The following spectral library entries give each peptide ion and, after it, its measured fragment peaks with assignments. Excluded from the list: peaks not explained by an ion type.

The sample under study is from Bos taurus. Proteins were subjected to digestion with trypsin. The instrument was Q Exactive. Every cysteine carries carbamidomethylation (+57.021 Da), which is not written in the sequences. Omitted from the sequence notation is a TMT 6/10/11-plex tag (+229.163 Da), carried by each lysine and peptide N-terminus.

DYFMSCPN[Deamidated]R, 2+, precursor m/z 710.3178
104.053 6 <imm(M)>, 112.087 21 <imm(R-NH3)>, 120.081 13 <imm(F)>, 133.043 19 <imm(C(cam))>
136.076 19 <imm(Y)>, 157.108 6 <y1-H2O>, 158.093 16 <y1-NH3>, 175.119 100 <y1>
213.088 8 <int(PN[Deamidated])>, 230.170 75 <cleaved tag>, 272.135 16 <y2-H2O>, 273.117 9 <y2-NH3>
290.146 12 <y2>, 345.198 38 <b1>, 370.173 29 <y3-NH3>, 387.199 17 <y3>
480.266 10 <a2>, 508.260 24 <b2>, 627.338 8 <a3>, 634.263 5 <y5>
655.329 28 <b3>, 758.377 5 <a4>, 765.301 6 <y6>, 786.369 18 <b4>
855.394 5 <b5-H2O>, 873.402 14 <b5>, 912.367 6 <y7>, 1005.439 12 <a6>
1033.431 12 <b6>, 1075.432 17 <y8>, 1245.507 10 <b8>
Estimated confidence: confident

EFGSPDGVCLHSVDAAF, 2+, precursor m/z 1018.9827
110.071 100 <imm(H)>, 120.081 6 <imm(F)>, 133.043 20 <imm(C(cam))>, 207.088 6 <int(HS-H2O)>
213.086 3 <int(PD)>, 223.155 3 <int(LH-CO)>, 225.099 11 <int(HS)>, 230.170 31 <cleaved tag>
251.150 4 <int(LH)>, 270.109 3 <int(PDG)>, 302.134 4 <int(SVD)>, 331.218 6 <a1>
359.213 17 <b1>, 411.181 3 <int(CLH)>, 439.194 9 <int(HSVD)>, 478.282 3 <a2>
506.281 8 <b2>, 563.307 8 <b3>, 622.340 4 <a4>, 650.335 27 <b4>
714.842 21 <b11(2+)>, 746.341 8 <y7>, 749.351 18 <b12-H2O(2+)>, 758.357 22 <b12(2+)>
798.889 9 <b13-H2O(2+)>, 807.889 5 <b13(2+)>, 856.401 6 <b14-H2O(2+)>, 862.414 30 <b6>
865.407 38 <b14(2+)>, 900.924 15 <b15(2+)>, 919.433 23 <b7>, 936.443 8 <b16(2+)>
1009.972 4 <prec-H2O(2+)>, 1178.535 23 <b9>, 1291.617 23 <b10>
Estimated confidence: confident

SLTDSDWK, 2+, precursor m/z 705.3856
159.092 15 <imm(W)>, 230.170 100 <cleaved tag>, 289.207 10 <a1>, 317.202 27 <b1>
376.276 46 <y1>, 402.291 8 <a2>, 430.287 13 <b2>, 531.330 6 <b3>
562.355 52 <y2>, 646.360 26 <b4>, 677.387 3 <y3>, 696.381 9 <prec-H2O(2+)>
733.393 3 <b5>, 764.415 16 <y4>, 848.419 36 <b6>, 879.444 5 <y5>
980.486 7 <y6>, 1034.490 4 <b7>, 1093.572 5 <y7>
Estimated confidence: confident